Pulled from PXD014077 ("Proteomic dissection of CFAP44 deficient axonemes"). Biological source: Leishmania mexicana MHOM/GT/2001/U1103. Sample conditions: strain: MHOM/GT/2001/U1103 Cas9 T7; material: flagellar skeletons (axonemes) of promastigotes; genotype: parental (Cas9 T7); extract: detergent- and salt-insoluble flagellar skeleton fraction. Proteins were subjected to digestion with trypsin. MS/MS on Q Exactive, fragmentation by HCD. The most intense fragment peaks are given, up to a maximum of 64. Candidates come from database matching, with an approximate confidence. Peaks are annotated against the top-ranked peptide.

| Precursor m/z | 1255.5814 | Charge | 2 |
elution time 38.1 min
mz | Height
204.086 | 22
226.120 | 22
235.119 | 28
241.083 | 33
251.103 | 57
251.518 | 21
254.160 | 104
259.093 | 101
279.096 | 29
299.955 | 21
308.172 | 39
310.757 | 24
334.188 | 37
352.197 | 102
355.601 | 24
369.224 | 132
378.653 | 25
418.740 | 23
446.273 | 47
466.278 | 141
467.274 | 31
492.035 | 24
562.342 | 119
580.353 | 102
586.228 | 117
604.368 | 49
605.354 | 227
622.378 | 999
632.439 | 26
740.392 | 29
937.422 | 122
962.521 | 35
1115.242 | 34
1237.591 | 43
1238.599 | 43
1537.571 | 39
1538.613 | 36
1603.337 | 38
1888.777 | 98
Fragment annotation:
  226.120 internal PQ
  235.119 internal HP
  254.160 y2-18
  334.188 b3-18
  352.197 b3
  369.224 y3
  586.228 internal PQGGMD
  605.354 y5-17
  622.378 y5
  937.422 b9
  1888.777 b17
Proposed sequence: ITHPQGGMDAPYFEDNDPRPPR
Reliability: about even, 60%
Runners-up: none close